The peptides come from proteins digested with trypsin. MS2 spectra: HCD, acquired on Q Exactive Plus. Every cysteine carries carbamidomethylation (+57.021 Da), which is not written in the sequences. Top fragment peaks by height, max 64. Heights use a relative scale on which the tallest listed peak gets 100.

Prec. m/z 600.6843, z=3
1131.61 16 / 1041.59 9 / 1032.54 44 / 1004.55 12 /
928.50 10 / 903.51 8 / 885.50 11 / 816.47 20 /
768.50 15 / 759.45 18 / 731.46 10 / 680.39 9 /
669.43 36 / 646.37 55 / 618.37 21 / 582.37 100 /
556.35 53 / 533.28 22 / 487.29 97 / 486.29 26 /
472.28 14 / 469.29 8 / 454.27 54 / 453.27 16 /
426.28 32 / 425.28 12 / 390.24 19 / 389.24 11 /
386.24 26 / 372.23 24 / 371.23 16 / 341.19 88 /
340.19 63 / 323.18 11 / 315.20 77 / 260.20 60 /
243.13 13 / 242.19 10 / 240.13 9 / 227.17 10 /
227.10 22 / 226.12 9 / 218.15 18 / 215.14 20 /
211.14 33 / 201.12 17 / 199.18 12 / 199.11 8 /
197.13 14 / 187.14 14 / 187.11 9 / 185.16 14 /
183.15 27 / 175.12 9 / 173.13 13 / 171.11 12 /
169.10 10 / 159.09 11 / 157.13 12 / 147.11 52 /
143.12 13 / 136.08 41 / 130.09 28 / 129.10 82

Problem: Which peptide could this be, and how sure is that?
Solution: RYGVGILGSEVIGLAPAK
Posterior probability: 0.99
Alternative assignments: none found

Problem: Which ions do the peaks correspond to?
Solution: y1-H2O (129.10), y3 (315.20), b6 (646.37), y6 (556.35), y1 (147.11), b10 (1032.54), imm(Y) (136.08), y7 (669.43), y1-NH3 (130.09), y4 (386.24), b5 (533.28), a6 (618.37), b8 (816.47), y2 (218.15), b7 (759.45), y2-NH3 (201.12), internal ILGS (371.23), b11 (1131.61), y8 (768.50), a10 (1004.55), b9-H2O (885.50), internal APA (240.13), y11 (1041.59), b9 (903.51)